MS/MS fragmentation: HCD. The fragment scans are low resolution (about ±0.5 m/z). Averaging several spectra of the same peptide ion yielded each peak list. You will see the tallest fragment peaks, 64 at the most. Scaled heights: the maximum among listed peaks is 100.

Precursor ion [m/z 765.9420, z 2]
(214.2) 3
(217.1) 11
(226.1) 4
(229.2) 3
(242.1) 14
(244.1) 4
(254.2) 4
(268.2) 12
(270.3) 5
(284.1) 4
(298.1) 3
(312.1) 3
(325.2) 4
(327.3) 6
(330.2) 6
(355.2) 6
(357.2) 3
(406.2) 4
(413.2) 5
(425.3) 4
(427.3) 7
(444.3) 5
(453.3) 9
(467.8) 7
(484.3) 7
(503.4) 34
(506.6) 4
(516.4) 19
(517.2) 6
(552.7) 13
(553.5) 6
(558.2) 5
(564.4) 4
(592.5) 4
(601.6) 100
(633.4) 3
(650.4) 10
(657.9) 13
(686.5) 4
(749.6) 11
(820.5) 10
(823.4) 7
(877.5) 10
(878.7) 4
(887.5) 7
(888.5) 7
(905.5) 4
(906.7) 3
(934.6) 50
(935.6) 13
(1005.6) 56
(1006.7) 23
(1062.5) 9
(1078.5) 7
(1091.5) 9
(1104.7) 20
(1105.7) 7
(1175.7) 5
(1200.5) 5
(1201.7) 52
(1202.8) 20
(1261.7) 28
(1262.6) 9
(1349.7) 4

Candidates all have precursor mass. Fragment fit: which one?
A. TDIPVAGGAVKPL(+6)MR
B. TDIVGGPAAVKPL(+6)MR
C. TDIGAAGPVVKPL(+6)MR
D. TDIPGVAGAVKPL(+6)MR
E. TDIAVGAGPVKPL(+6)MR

TDIPVAGGAVKPL(+6)MR, labeled A. Number of matched b and y ions: 18 for A, 10 for B, 9 for C, 15 for D and 10 for E.

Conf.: 99%
Fragment matches:
217.1 b(2)
312.1 b(3)-H2O
330.2 b(3)
425.3 y(3)
427.3 b(4)
467.8 y(9)^2
503.4 y(10)^2
601.6 y(12)^2
633.4 y(5)-NH3
650.4 y(5)
657.9 y(13)^2
749.6 y(6)
820.5 y(7)
877.5 y(8)
878.7 y(8) M+1
934.6 y(9)
935.6 y(9) M+1
1005.6 y(10)
1006.7 y(10) M+1
1104.7 y(11)
1105.7 y(11) M+1
1201.7 y(12)
1202.8 y(12) M+1